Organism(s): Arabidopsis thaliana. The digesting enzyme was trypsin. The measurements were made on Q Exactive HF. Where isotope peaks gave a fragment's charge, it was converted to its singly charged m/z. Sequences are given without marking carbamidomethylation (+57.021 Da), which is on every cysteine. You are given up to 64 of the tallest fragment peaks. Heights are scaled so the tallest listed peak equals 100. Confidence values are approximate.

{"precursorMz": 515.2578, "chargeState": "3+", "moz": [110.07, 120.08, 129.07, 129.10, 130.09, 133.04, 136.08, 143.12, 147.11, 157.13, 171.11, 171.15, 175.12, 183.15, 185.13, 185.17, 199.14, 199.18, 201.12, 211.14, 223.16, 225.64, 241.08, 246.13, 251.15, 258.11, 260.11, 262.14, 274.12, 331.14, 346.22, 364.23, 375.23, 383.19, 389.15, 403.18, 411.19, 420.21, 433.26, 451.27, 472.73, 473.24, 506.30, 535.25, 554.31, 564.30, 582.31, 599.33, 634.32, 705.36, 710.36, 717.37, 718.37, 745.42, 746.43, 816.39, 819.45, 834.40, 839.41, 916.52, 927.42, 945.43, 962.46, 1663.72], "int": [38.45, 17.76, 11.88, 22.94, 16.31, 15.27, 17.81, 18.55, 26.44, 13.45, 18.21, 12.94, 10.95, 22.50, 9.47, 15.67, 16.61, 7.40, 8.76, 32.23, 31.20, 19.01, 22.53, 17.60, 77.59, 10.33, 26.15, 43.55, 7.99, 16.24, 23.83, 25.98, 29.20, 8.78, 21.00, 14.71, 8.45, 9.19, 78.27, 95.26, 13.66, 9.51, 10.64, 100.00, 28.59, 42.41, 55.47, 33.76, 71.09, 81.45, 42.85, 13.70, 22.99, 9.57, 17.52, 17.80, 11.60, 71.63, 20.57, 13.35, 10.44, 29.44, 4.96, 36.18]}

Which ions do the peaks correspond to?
{"y4": 535.25, "b4": 451.27, "y6": 705.36, "b4-H2O": 433.26, "b2": 251.15, "y7": 834.40, "y5": 634.32, "b5": 582.31, "y2": 262.14, "b6": 710.36, "b5-H2O": 564.30, "Imm-H": 110.07, "a2": 223.16, "y8-NH3": 945.43, "y3": 375.23, "a5": 554.31, "y1": 147.11, "int. MQ": 260.11, "b3": 364.23, "b3-H2O": 346.22, "y1-H2O": 129.10, "int. MQE": 389.15, "b7": 839.41, "int. AV-CO": 143.12, "int. AV": 171.11, "y7-H2O": 816.39, "int. CI-CO": 246.13, "y1-NH3": 130.09, "int. AVC": 331.14, "Imm-C(cam)": 133.04, "y8-H2O 2+": 472.73, "int. QE": 258.11, "b7 2+": 420.21, "int. LS": 201.12, "int. CI": 274.12, "y8": 962.46}

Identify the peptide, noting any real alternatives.
HLLSMQEAVCIDK
Assignment confidence: 99%

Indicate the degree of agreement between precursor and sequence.
Theory gives m/z 515.2584; the error is then -1.2 ppm.

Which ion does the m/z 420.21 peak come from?
m/z 420.21 represents b7 2+, namely the first 7 residues (HLLSMQE), charge 2+.

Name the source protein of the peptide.
Beta-glucosidase 23 (BGLU23, Q9SR37), residues 447 to 459; number of other genes with the same peptide: 1.